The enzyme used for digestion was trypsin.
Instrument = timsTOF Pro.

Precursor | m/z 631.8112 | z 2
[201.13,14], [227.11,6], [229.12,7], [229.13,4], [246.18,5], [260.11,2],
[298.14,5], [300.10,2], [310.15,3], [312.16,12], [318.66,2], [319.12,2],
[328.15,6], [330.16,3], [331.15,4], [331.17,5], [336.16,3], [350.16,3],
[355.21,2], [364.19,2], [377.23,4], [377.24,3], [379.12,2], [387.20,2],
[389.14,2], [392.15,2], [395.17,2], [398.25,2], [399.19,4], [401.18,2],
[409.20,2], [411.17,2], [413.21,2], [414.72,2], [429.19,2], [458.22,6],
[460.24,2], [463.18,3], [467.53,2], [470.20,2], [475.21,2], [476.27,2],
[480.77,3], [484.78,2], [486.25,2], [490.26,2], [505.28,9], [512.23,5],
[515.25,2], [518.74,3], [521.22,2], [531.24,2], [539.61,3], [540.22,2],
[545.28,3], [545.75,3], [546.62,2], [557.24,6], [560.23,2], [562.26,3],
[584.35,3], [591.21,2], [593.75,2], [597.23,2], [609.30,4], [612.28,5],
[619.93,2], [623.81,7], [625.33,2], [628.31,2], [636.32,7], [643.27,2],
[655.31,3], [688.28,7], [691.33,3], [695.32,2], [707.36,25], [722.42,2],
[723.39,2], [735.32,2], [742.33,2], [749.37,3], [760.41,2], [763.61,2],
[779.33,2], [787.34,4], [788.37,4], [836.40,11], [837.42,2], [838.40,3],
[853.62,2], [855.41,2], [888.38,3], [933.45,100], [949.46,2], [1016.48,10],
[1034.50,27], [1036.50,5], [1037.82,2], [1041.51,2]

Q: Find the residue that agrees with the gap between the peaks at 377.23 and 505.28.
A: The spacing comes out at 128.05. That corresponds to glutamine (Q), residue mass 128.06.

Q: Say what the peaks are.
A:
- 246.18: y2 +VK
- 377.23: y3 +M
- 505.28: y4 +Q
- 636.32: y5 +M
- 318.66: y5^2
- 707.36: y6 +A
- 836.40: y7 +E
- 933.45: y8 +P
- 1034.50: y9 +T
- 229.12: b2 +EV
- 330.16: b3 +T
- 310.15: y5-NH3^2
- 1016.48: y9-H2O
- 312.16: b3-H2O
- 409.20: b4-H2O
- 609.30: b6-H2O
- 260.11: internal-MQ
- 298.14: internal-PEA
- 328.15: internal-TPE
- 331.15: internal-AMQ
- 399.19: internal-TPEA
- 557.24: internal-PEAMQ
- 688.28: internal-PEAMQM

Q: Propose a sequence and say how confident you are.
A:
  EVTPEAMQMVK: 0.99

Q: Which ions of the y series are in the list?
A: y2, y3, y4, y5, y6, y7, y8 and y9.

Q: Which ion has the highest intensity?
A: m/z 933.45: y8, the last 8 residues (PEAMQMVK), charge 1+.

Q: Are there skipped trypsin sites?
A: No missed sites.